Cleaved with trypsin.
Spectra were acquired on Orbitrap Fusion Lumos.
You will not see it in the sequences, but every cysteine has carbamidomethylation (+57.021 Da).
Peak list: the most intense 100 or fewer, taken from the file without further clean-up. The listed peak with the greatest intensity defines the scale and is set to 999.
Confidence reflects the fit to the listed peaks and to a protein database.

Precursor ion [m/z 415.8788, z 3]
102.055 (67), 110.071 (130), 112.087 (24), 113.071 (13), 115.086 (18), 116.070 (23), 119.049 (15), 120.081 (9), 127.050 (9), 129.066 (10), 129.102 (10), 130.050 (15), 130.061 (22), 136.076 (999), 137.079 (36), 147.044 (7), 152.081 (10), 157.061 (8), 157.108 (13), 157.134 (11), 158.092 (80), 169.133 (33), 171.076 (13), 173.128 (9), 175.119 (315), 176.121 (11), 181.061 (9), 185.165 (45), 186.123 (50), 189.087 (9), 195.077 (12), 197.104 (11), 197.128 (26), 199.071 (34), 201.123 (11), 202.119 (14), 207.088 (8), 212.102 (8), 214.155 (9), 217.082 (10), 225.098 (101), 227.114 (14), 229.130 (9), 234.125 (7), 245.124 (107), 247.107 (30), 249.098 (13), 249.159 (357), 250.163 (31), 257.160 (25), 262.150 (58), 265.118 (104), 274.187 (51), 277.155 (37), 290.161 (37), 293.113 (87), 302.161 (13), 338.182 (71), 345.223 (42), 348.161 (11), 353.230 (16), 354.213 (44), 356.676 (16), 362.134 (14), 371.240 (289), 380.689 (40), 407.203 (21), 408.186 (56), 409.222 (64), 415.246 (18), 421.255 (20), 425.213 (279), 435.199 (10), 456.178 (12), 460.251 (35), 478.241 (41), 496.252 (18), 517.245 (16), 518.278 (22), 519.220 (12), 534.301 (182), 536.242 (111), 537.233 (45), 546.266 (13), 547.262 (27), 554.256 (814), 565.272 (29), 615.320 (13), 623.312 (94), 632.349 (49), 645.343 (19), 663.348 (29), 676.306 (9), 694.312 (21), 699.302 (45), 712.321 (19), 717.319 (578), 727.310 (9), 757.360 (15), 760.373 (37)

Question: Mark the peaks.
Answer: 102.055: Imm-E; 110.071: Imm-H; 112.087: Imm-R-NH3; 136.076: Imm-Y; 137.079: Imm-Y 13C; 157.108: y1-H2O; 158.092: y1-NH3; 169.133: internal PV-CO; 173.128: internal SL-CO; 175.119: y1; 176.121: y1 13C; 186.123: y3++; 189.087: internal SE-CO; 197.104: a2; 197.128: internal PV; 199.071: internal SE-H2O; 201.123: internal SL; 207.088: b2-H2O; 217.082: internal SE; 225.098: b2; 257.160: y2-NH3; 265.118: internal EY-CO; 274.187: y2; 293.113: internal EY; 338.182: b3; 353.230: y3-H2O; 354.213: y3-NH3; 371.240: y3; 409.222: b4; 478.241: b5-H2O; 496.252: b5; 534.301: y4; 546.266: y10-NH3++; 565.272: b6-H2O; 623.312: precursor++; 663.348: y5; 694.312: b7-H2O; 712.321: b7

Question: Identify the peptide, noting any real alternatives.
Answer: HSLASSEYPVR, probability 99%